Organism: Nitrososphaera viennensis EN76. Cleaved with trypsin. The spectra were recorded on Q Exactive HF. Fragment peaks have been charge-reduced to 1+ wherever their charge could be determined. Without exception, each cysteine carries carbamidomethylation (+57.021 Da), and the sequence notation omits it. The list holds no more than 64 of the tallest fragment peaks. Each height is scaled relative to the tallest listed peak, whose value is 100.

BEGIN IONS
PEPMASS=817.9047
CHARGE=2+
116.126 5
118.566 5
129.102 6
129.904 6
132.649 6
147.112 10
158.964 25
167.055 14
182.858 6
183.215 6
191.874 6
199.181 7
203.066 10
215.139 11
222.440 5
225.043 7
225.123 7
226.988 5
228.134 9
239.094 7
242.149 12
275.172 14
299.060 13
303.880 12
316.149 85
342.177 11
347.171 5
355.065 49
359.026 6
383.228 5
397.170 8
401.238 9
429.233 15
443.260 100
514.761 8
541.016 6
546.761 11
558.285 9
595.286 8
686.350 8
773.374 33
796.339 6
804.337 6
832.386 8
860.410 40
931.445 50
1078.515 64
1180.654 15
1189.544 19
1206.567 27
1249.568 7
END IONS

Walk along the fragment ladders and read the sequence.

Since the precursor at m/z 817.9047 has charge 2+, its neutral mass is 1633.795 Da.

From the C-terminus, the y series, with water plus one proton (19.018) as its origin:
y1 147.112: +128.094 = K
y2 275.172: +128.060 = Q
y4 443.260: +168.088 = a mass that would fit A + P
y5 558.285: +115.025 = D
y6 686.350: +128.065 = Q
y7 773.374: +87.024 = S
y8 860.410: +87.036 = S
y9 931.445: +71.035 = A
y10 1078.515: +147.070 = F
y11 1206.567: +128.052 = Q
From the final y ion to the full peptide (MH+): 428.24 = a gap that this step does not resolve

b series, read from the N-terminus, beginning at a proton (1.007):
b2 203.066: +202.059 = a mass that would fit A + M, or D + S
b3 316.149: +113.083 = L/I
b4 429.233: +113.084 = L/I

Partial sequence: <202.059>LLQFASSQD<168.088>QK. I and L are not distinguished.

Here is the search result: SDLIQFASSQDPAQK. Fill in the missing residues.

202.059 Da is SD, whose residues add up to 202.059.
168.088 Da is PA, whose residues add up to 168.090.
Its calculated mass is 1633.795 Da, and the precursor gives 1633.795.

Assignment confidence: almost certain
Assignments: 147.112 y1, 275.172 y2, 443.260 y4, 558.285 y5, 686.350 y6, 773.374 y7, 860.410 y8, 931.445 y9, 1078.515 y10, 1206.567 y11, 203.066 b2, 316.149 b3, 429.233 b4, 129.102 y1-H2O, 1189.544 y11-NH3, 401.238 a4, 242.149 IQ internal, 347.171 QFA internal